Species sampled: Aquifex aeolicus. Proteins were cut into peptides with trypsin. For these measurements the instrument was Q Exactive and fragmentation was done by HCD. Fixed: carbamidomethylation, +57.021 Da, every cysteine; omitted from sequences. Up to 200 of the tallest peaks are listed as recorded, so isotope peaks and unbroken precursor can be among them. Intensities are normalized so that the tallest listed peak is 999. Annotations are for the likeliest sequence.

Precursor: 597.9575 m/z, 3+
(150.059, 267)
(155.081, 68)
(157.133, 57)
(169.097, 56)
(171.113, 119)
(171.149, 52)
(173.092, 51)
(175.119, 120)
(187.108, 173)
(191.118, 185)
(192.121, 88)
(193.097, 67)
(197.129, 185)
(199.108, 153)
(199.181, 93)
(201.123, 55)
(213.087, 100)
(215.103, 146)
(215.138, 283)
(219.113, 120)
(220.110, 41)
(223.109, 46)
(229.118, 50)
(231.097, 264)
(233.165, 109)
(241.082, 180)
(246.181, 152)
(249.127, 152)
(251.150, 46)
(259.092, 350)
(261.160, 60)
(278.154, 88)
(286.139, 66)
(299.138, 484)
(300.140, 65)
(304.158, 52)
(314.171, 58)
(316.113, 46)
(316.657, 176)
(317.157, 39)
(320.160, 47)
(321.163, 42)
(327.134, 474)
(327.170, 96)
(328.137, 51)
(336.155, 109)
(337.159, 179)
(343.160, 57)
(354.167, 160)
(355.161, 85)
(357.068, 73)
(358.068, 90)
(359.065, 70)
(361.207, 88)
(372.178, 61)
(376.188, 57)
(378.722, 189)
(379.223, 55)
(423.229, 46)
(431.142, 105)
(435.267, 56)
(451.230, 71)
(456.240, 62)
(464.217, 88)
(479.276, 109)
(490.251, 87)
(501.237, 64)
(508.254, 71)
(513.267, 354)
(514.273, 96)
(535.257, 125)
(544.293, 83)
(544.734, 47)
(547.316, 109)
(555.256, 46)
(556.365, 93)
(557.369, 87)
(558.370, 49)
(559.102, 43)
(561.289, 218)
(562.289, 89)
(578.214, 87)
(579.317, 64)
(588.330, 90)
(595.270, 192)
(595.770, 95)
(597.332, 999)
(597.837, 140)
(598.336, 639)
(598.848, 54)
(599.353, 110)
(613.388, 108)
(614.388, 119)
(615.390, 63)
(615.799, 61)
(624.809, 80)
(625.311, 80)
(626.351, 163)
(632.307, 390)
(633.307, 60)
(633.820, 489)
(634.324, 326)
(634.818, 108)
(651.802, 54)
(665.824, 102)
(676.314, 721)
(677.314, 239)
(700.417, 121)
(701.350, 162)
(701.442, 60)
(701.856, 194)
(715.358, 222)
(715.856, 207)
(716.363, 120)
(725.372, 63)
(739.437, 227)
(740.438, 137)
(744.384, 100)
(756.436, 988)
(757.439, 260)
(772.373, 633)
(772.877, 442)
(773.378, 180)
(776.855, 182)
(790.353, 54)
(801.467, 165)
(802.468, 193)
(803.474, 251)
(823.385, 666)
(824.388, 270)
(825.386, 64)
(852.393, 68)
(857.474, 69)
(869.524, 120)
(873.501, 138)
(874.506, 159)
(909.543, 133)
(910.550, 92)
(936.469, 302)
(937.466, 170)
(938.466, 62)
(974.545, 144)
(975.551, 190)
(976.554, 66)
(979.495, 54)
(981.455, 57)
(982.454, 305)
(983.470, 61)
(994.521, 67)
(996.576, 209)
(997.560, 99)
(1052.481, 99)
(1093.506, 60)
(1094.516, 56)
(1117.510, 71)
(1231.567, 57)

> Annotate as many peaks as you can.
150.06 [y1], 249.13 [y2], 215.10 [b2], 314.17 [b3], 451.23 [b4], 508.25 [b5], 304.16 [b6²⁺], 744.38 [b7], 857.47 [b8], 994.52 [b9], 633.82 [b12²⁺], 715.36 [b13²⁺], 772.37 [b14²⁺], 624.81 [b12-H2O²⁺], 625.31 [b12-NH3²⁺], 187.11 [a2], 634.32 [b12²⁺ M+1], 715.86 [b13²⁺ M+1], 716.36 [b13²⁺ M+2], 772.88 [b14²⁺ M+1], 773.38 [b14²⁺ M+2]

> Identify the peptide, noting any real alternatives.
DVVHGVHIHGTNYNVM [confident]

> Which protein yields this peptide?
Cytochrome c oxidase subunit II (coxB2, O67936), residues 29 to 44.